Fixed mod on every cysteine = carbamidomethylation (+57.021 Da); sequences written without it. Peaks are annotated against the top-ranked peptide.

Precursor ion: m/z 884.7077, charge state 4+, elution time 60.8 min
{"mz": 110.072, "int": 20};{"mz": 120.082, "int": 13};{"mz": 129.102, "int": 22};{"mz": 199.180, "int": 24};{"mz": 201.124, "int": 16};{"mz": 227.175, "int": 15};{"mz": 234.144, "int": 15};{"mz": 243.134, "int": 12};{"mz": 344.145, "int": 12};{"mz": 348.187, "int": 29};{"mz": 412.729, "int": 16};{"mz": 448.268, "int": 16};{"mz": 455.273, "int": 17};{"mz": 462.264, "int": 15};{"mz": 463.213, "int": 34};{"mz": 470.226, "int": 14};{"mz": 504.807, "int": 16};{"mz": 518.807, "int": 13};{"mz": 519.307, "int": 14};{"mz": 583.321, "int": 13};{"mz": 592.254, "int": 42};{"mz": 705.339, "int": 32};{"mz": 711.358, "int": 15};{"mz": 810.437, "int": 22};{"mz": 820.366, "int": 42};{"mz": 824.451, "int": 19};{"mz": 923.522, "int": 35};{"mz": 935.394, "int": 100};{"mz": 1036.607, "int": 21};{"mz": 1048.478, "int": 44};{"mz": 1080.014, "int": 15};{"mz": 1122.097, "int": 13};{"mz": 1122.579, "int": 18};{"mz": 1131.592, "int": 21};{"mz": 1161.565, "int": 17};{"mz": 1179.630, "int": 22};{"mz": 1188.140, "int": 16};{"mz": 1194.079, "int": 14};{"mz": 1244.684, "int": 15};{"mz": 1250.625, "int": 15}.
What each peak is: 234.144: y2 +SK, 348.187: y3 +N, 463.213: y4 +D, 592.254: y5 +E, 705.339: y6 +I, 820.366: y7 +D, 935.394: y8 +D, 1048.478: y9 +I, 1161.565: y10 +L, 1080.014: y19(2+), 1194.079: y21(2+) +EV, 1250.625: y22(2+) +I, 810.437: b7, 923.522: b8 +I, 462.264: b8(2+), 1036.607: b9 +I, 518.807: b9(2+), 1131.592: b20(2+), 1188.140: b21(2+) +L, 1244.684: b22(2+) +L, 129.102: y1-H2O, 1122.579: b20-H2O(2+), 1179.630: b21-NH3(2+), 199.180: II-CO internal, 201.124: VT internal, 227.175: II internal, 243.134: IE internal, 344.145: IDD internal, 470.226: PEDK internal, 110.072: Imm-H, 519.307: b9(2+) isotope
Ranked matches:
1) VPEDKLQIIIEVTEMLHN[Deamidated]ASLLIDDIEDNSK (high, 99%)
Mods: deamidation on N18; Formula: C154H255N37O55S; Mass error: +0.1 ppm; Backbone bonds with an ion: 15 of 30; Source protein: Geranylgeranyl pyrophosphate synthase (GGPS1, O95749); Location: 41-71; Organism: Homo sapiens; Neutral mass: 3534.802 Da; Order not fixed by the main ion series: V1-Q7, E11-V12, T13-S20, S30-K31

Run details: Organism of origin: Homo sapiens. Enzymatic digestion was performed using trypsin. Peptides were fragmented with HCD.